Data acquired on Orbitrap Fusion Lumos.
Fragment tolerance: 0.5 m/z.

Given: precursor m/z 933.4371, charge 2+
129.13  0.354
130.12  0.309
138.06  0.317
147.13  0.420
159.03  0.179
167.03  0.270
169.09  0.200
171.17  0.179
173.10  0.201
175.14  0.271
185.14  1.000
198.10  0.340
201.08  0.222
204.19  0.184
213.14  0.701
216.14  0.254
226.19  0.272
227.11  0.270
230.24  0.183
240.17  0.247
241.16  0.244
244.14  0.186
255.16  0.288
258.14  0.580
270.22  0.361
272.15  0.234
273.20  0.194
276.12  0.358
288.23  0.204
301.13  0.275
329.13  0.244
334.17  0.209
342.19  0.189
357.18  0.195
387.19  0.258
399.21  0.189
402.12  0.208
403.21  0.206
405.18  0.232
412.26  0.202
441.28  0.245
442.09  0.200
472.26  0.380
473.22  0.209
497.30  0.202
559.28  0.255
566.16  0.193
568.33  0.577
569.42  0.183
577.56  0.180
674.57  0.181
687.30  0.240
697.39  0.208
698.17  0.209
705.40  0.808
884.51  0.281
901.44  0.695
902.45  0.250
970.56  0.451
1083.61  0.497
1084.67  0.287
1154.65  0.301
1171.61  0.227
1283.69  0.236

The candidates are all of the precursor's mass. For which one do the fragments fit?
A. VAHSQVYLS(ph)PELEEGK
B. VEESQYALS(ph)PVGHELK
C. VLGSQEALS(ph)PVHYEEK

The answer is C. The b and y ion matches total 3 for A, 3 for B and 9 for C.

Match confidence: firm
What each peak is: 147.13 -> y1+ | 276.12 -> y2+ | 405.18 -> y3+ | 568.33 -> y4+ | 705.40 -> y5+ | 901.44 -> y7+ | 213.14 -> b2+ | 270.22 -> b3+ | 357.18 -> b4+ | 129.13 -> y1-H2O+ | 258.14 -> y2-H2O+ | 387.19 -> y3-H2O+ | 687.30 -> y5-H2O+ | 970.56 -> y8-H3PO4+ | 1083.61 -> y9-H3PO4+ | 1154.65 -> y10-H3PO4+ | 1283.69 -> y11-H3PO4+ | 185.14 -> a2+ | 329.13 -> a4+ | 569.42 -> y4+ isotope | 902.45 -> y7+ isotope | 1084.67 -> y9-H3PO4+ isotope